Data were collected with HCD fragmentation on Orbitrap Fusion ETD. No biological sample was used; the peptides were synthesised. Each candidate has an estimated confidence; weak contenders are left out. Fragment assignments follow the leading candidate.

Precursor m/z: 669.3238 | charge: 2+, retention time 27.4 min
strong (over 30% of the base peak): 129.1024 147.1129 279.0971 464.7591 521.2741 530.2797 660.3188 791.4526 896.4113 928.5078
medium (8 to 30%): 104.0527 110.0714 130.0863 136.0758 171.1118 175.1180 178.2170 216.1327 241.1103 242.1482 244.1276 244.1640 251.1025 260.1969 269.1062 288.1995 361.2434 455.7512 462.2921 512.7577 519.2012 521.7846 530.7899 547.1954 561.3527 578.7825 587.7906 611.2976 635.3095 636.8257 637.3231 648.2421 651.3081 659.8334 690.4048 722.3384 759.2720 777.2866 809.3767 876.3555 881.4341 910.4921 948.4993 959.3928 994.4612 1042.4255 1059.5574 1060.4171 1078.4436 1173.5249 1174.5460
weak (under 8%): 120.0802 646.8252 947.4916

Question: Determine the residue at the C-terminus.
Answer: It is lysine (K).

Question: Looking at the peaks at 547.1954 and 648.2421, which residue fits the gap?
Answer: The gap comes to 101.0467. The residue that fits is threonine (T), residue mass 101.0477.

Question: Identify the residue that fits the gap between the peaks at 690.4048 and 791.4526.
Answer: Observed 101.0478, residue mass 101.0477, matched to threonine (T).

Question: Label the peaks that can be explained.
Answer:
- immonium M, 104.0527
- immonium H, 110.0714
- y1-H2O, 129.1024
- y1-NH3, 130.0863
- immonium Y, 136.0758
- y1, 147.1129
- internal MH-CO, 241.1103
- a2, 251.1025
- y2, 260.1969
- internal MH, 269.1062
- b2, 279.0971
- y3, 361.2434
- y8-H2O++, 455.7512
- y4, 462.2921
- y8++, 464.7591
- a4, 519.2012
- y9-H2O++, 521.2741
- y9-H2O++ M+1, 521.7846
- y9++, 530.2797
- y9++ M+1, 530.7899
- b4, 547.1954
- y5, 561.3527
- y10-H2O++, 578.7825
- y10++, 587.7906
- b5, 648.2421
- precursor-H2O++, 660.3188
- y6, 690.4048
- b6-H2O, 759.2720
- b6, 777.2866
- y7, 791.4526
- b7, 876.3555
- y8-H2O, 910.4921
- y8, 928.5078
- b8-H2O, 959.3928
- y9, 1059.5574
- b9, 1078.4436
- b10-H2O, 1173.5249
- b10-H2O M+1, 1174.5460

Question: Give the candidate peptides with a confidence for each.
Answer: YDMHTEVTTLK
Confidence: 99%

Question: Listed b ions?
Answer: b2, b4, b5, b6, b7 and b9.

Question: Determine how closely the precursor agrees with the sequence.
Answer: Theory gives m/z 669.3239; the error is then -0.2 ppm.